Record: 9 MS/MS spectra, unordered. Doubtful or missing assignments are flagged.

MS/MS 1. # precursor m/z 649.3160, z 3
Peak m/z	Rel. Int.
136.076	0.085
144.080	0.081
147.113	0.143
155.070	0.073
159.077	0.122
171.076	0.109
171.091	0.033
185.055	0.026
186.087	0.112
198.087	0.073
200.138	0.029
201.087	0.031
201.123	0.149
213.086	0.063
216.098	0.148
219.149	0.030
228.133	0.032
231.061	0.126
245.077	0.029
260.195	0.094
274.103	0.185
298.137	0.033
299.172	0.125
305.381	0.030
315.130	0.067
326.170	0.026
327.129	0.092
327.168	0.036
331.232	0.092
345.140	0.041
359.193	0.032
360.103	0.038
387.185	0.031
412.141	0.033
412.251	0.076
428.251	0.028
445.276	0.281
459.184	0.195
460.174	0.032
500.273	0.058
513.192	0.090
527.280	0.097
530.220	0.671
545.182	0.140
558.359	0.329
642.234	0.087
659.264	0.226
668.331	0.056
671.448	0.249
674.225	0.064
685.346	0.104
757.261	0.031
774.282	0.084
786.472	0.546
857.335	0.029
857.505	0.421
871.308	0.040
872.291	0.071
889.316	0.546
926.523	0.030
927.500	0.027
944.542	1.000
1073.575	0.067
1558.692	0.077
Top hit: [Carbamidomethyl]-ASENAEDDISADLLNAIK
Probability correct: 75%
Next best: nothing close
Peak identities: 147.113 is y_1; 260.195 is y_2; 331.232 is y_3; 445.276 is y_4; 558.359 is y_5; 671.448 is y_6; 786.472 is y_7; 857.505 is y_8; 944.542 is y_9; 216.098 is b_2; 345.140 is b_3; 459.184 is b_4; 530.220 is b_5; 659.264 is b_6; 774.282 is b_7; 889.316 is b_8; 428.251 is y_4-NH3; 926.523 is y_9-H2O; 198.087 is b_2-H2O; 327.129 is b_3-H2O; 513.192 is b_5-NH3; 642.234 is b_6-NH3; 757.261 is b_7-NH3; 871.308 is b_8-H2O; 872.291 is b_8-NH3; 159.077 is SA internal; 186.087 is NA internal; 200.138 is LN-CO internal; 201.087 is AE internal; 201.123 is IS internal; 228.133 is LN internal; 231.061 is DD internal; 245.077 is ED internal; 274.103 is SAD internal; 299.172 is LNA internal; 315.130 is ENA internal; 360.103 is EDD internal; 387.185 is DISA internal

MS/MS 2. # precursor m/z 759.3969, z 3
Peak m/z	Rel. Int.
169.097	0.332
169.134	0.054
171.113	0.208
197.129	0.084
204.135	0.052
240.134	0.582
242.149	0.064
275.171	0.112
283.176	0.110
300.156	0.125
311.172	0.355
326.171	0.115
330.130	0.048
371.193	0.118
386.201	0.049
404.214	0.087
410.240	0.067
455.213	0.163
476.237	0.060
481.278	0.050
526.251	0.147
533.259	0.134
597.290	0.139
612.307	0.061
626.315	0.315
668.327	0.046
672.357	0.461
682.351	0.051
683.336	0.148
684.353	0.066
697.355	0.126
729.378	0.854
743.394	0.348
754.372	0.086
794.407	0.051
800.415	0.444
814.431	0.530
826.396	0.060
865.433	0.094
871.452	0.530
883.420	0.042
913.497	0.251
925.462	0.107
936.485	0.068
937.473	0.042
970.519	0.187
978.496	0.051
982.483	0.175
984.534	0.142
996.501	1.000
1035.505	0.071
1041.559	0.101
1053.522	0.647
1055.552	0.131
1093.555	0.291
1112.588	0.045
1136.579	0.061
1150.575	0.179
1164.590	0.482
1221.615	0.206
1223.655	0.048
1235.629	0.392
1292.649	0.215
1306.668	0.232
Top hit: no peptide assigned

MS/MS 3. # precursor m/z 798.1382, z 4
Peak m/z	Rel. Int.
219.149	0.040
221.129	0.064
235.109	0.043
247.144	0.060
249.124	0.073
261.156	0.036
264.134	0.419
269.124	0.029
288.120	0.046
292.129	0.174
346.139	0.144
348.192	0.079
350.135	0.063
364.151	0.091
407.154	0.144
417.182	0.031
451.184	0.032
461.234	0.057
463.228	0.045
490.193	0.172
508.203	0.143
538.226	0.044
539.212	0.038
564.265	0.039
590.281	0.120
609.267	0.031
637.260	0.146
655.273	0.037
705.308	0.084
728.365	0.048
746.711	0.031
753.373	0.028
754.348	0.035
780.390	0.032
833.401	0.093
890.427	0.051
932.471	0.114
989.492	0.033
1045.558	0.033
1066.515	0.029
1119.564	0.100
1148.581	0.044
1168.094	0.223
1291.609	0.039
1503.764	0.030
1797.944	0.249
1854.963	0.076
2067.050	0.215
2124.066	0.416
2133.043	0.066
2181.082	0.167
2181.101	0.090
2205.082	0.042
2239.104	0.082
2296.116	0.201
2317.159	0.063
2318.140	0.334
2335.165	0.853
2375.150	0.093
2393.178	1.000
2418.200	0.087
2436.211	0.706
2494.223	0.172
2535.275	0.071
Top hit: [Carbamidomethyl]-YADTFVTPNGPGDARPTAQQIVKDEGAEGK
Probability correct: 70%
Next best: nothing close
Peak identities: 461.234 is y_5; 590.281 is y_6; 705.308 is y_7; 833.401 is y_8; 932.471 is y_9; 1045.558 is y_10; 1797.944 is y_17; 2067.050 is y_20; 2124.066 is y_21; 1119.564 is y_22++; 746.711 is y_22+++; 2335.165 is y_23; 1168.094 is y_23++; 2436.211 is y_24; 2535.275 is y_25; 292.129 is b_2; 407.154 is b_3; 508.203 is b_4; 655.273 is b_5; 754.348 is b_6; 728.365 is y_14-H2O++; 2317.159 is y_23-H2O; 2318.140 is y_23-NH3; 2418.200 is y_24-H2O; 490.193 is b_4-H2O; 637.260 is b_5-H2O; 264.134 is a_2; 219.149 is FV-CO internal; 221.129 is TF-CO internal; 247.144 is FV internal; 249.124 is TF internal; 269.124 is PNG internal; 288.120 is ADT internal; 346.139 is DTF-H2O internal; 348.192 is TFV internal; 364.151 is DTF internal; 538.226 is PNGPGD internal

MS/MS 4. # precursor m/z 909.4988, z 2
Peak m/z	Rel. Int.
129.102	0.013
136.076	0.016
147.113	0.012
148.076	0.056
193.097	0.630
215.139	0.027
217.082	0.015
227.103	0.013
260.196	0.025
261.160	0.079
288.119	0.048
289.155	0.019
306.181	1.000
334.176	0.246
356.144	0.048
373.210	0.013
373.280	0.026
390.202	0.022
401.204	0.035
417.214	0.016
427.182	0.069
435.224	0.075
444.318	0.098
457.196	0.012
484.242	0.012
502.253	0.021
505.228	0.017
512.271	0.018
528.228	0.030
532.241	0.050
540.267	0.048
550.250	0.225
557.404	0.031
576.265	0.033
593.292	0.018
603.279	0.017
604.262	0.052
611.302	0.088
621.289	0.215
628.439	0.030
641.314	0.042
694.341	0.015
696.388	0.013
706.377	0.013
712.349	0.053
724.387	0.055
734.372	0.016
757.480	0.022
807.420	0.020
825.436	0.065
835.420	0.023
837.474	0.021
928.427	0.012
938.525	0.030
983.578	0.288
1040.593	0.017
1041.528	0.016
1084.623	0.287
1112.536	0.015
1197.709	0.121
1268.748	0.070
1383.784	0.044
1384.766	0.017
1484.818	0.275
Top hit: [Carbamidomethyl]-YITDAITPEEAIALLK
Probability correct: 70%
Next best: nothing close
Peak identities: 147.113 is y_1; 260.196 is y_2; 373.280 is y_3; 444.318 is y_4; 557.404 is y_5; 628.439 is y_6; 757.480 is y_7; 983.578 is y_9; 1084.623 is y_10; 1197.709 is y_11; 1268.748 is y_12; 1383.784 is y_13; 1484.818 is y_14; 334.176 is b_2; 435.224 is b_3; 550.250 is b_4; 621.289 is b_5; 734.372 is b_6; 835.420 is b_7; 129.102 is y_1-H2O; 417.214 is b_3-H2O; 532.241 is b_4-H2O; 603.279 is b_5-H2O; 193.097 is a_1; 306.181 is a_2; 593.292 is a_5; 706.377 is a_6; 807.420 is a_7; 215.139 is IT internal; 217.082 is TD internal; 227.103 is PE internal; 288.119 is TDA internal; 356.144 is PEE internal; 401.204 is ITDA internal; 427.182 is PEEA internal; 457.196 is TPEE internal; 540.267 is PEEAI internal; 611.302 is PEEAIA internal; 136.076 is Imm-Y

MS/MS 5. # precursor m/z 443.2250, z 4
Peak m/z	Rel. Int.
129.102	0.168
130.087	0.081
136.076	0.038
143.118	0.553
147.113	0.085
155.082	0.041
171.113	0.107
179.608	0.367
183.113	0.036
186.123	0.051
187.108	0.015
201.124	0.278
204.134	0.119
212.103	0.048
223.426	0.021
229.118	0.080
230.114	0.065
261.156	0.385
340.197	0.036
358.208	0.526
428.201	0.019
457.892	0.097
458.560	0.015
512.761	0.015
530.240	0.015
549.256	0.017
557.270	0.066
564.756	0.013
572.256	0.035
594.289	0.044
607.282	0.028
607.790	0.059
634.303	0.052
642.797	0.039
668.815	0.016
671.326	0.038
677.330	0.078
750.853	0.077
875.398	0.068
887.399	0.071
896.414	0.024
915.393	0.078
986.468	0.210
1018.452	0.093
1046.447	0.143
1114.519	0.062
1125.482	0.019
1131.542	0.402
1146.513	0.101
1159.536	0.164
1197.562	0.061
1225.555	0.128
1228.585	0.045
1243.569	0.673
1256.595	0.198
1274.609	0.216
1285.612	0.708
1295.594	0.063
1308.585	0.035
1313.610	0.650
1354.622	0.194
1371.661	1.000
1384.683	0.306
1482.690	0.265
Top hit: unknown

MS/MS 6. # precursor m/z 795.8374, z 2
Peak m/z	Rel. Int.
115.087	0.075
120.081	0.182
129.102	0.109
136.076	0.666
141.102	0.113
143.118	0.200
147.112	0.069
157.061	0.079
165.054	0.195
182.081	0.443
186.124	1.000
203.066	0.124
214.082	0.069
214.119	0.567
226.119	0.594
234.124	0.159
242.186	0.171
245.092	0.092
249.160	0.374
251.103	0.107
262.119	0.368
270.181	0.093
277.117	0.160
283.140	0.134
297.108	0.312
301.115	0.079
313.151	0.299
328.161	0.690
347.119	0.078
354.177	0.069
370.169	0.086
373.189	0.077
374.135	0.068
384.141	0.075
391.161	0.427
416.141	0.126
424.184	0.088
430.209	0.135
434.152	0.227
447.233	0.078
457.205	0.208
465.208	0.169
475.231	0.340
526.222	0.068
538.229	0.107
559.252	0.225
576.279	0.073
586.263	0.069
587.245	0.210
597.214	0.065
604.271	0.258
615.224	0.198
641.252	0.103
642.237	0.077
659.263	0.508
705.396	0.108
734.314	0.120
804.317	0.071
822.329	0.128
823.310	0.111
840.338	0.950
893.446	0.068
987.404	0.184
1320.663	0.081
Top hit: [Carbamidomethyl]-GVNFEFPQSGSSDY
Probability correct: 70%
Next best: nothing close
Peak identities: 182.081 is y_1; 297.108 is y_2; 384.141 is y_3; 615.224 is y_6; 840.338 is y_8; 987.404 is y_9; 214.119 is b_2; 328.161 is b_3; 475.231 is b_4; 604.271 is b_5; 597.214 is y_6-H2O; 822.329 is y_8-H2O; 823.310 is y_8-NH3; 586.263 is b_5-H2O; 587.245 is b_5-NH3; 734.314 is b_6-NH3; 186.124 is a_2; 447.233 is a_4; 576.279 is a_5; 203.066 is SD internal; 226.119 is PQ internal; 234.124 is NF-CO internal; 262.119 is NF internal; 277.117 is FE internal; 313.151 is PQS internal; 347.119 is GSSD internal; 370.169 is PQSG internal; 373.189 is FPQ internal; 391.161 is NFE internal; 424.184 is FEF internal; 457.205 is PQSGS internal; 538.229 is NFEF internal; 120.081 is Imm-F; 136.076 is Imm-Y

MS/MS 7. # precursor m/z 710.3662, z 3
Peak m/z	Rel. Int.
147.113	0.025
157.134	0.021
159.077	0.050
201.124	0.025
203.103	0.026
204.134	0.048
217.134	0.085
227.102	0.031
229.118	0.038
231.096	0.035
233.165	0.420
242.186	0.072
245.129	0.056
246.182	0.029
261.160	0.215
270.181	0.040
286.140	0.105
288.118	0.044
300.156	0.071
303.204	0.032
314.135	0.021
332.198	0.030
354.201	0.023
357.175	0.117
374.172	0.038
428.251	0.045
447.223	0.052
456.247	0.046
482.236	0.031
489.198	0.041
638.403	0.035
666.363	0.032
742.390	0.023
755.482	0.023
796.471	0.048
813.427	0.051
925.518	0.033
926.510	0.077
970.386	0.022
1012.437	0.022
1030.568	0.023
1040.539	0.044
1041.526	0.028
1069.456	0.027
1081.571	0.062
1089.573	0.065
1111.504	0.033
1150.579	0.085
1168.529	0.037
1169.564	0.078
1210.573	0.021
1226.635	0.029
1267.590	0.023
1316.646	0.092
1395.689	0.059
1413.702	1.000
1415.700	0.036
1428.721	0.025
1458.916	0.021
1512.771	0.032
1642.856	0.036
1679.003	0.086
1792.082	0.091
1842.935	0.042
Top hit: FLADLGVPFEDEGTH[Carbamidomethyl]VVVK
Probability correct: 65%
Next best: FLADLGVPFEDEGTHVVVK[Carbamidomethyl] (5%)
Localization is not certain.
Peak identities (top candidate): 147.113 is y_1; 246.182 is y_2; 638.403 is y_5; 796.471 is y_7; 925.518 is y_8; 1040.539 is y_9; 1316.646 is y_11; 1413.702 is y_12; 1512.771 is y_13; 261.160 is b_2; 332.198 is b_3; 447.223 is b_4; 1089.573 is b_10; 1395.689 is y_12-H2O; 233.165 is a_2; 159.077 is GT internal; 201.124 is DL-CO internal; 217.134 is PF-CO internal; 229.118 is DL internal; 245.129 is PF internal; 270.181 is LGV internal; 286.140 is DLG internal; 288.118 is EGT internal; 300.156 is LAD internal; 357.175 is ADLG internal; 374.172 is PFE internal; 489.198 is PFED internal

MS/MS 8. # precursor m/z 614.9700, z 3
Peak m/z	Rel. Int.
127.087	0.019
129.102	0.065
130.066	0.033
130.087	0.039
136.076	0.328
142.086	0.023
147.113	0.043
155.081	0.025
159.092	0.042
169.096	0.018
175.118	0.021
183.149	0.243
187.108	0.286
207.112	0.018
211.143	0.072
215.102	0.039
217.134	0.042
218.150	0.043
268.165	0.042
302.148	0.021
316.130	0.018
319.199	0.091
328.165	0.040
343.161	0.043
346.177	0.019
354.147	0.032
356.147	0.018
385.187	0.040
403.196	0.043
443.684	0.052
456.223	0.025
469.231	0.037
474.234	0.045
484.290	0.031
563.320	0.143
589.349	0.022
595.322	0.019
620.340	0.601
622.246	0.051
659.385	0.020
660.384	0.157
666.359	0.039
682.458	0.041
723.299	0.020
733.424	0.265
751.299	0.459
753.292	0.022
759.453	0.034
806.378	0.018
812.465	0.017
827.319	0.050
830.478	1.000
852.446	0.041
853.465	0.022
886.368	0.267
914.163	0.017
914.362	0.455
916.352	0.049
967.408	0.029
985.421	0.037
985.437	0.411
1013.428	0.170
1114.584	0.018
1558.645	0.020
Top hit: DVQAWEYVPLGPFTAK, carrying a sodium ion in place of a proton (+21.982 Da) at an undetermined site
Probability correct: 90%
Next best: nothing close
Peak identities: 147.113 is y_1; 218.150 is y_2; 319.199 is y_3; 563.320 is y_5; 620.340 is y_6; 733.424 is y_7; 830.478 is y_8; 215.102 is b_2; 343.161 is b_3; 751.299 is b_6; 914.362 is b_7; 1013.428 is b_8; 129.102 is y_1-H2O; 130.087 is y_1-NH3; 812.465 is y_8-H2O; 187.108 is a_2; 886.368 is a_7; 985.437 is a_8; 127.087 is GP-CO internal; 155.081 is GP internal; 183.149 is PL-CO internal; 211.143 is PL internal; 268.165 is PLG internal; 302.148 is GPF internal; 328.165 is PFT-H2O internal; 346.177 is PFT internal; 403.196 is GPFT internal; 136.076 is Imm-Y; 159.092 is Imm-W

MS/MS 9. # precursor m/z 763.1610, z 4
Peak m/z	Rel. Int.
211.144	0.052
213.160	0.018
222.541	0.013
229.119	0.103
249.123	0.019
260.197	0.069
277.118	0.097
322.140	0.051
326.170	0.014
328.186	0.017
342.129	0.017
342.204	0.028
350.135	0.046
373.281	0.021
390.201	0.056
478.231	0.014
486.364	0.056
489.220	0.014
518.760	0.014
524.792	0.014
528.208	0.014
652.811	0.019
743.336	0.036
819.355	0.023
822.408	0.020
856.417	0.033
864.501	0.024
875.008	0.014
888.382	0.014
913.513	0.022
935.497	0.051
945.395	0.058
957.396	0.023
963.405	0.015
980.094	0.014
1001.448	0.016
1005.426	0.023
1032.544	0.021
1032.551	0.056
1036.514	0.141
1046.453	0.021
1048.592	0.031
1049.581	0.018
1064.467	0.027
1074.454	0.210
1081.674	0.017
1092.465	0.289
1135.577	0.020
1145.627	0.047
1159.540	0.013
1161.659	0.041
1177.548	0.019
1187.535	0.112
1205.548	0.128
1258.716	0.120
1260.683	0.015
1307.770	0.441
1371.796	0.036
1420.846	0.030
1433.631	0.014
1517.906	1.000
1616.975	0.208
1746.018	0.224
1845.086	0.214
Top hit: [Carbamidomethyl]-YEKPEDWSIVEVPLPELRPNDILIK
Probability correct: 60%
Next best: YE[Carbamidomethyl]KPEDWSIVEVPLPELRPNDILIK (10%)
Localization is not certain.
Peak identities (top candidate): 260.197 is y_2; 373.281 is y_3; 486.364 is y_4; 1081.674 is y_9; 1307.770 is y_11; 1420.846 is y_12; 1517.906 is y_13; 1616.975 is y_14; 1746.018 is y_15; 1845.086 is y_16; 350.135 is b_2; 478.231 is b_3; 819.355 is b_6; 1005.426 is b_7; 1092.465 is b_8; 1205.548 is b_9; 652.811 is b_10++; 864.501 is y_15-H2O++; 1074.454 is b_8-H2O; 1187.535 is b_9-H2O; 322.140 is a_2; 1064.467 is a_8; 1177.548 is a_9; 211.144 is PL internal; 213.160 is IV internal; 229.119 is VE internal; 326.170 is EVP internal; 328.186 is VEV internal; 342.129 is PED internal; 342.204 is IVE internal; 528.208 is PEDW internal

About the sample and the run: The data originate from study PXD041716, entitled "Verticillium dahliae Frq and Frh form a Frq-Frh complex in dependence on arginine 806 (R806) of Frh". Organism(s): Verticillium dahliae JR2. Proteolysis was carried out with trypsin. MS instrument: Q Exactive HF. The peak lists were processed by MaxQuant, which moves fragments of known charge to their 1+ m/z.